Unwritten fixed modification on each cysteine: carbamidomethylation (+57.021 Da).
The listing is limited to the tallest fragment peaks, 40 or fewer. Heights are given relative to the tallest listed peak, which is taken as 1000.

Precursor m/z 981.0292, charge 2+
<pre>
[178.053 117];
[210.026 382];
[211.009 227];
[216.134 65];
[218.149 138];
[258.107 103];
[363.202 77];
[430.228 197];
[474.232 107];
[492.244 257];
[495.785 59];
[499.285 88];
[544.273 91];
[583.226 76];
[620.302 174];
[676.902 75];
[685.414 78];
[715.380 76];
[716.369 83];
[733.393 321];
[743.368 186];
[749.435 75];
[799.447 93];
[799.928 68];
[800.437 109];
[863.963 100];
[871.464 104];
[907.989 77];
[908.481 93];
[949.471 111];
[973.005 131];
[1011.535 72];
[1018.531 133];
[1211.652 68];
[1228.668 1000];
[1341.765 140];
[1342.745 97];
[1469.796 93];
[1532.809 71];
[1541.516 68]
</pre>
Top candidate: FSKEQLPIFKAQNPDAK, 99%
Elemental formula: C90H141N23O26
Calculated mass: 1960.0418 Da
Intensity explained: 65%
Bonds covered: 11 of 16
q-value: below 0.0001
Measured neutral mass: 1960.044 Da
Order taken from the database: F1-S2, P7-I8, A11-Q12, P14-D15, A16-K17
Labelled peaks: int. SK 216.13, y2 218.15, int. EQ 258.11, b3 363.20, y4 430.23, b4-18 474.23, b4 492.24, int. KEQL 499.29, y5 544.27, b5 620.30, b6-18 715.38, b6-17 716.37, b6 733.39, y7 743.37, y14^2 799.93, y15^2 863.96, y8 871.46, y9 1018.53, y11-17 1211.65, y11 1228.67, y12 1341.77, y13 1469.80

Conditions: Organisms in this study: Homo sapiens and Mus musculus. Protease: trypsin. Run on Q Exactive.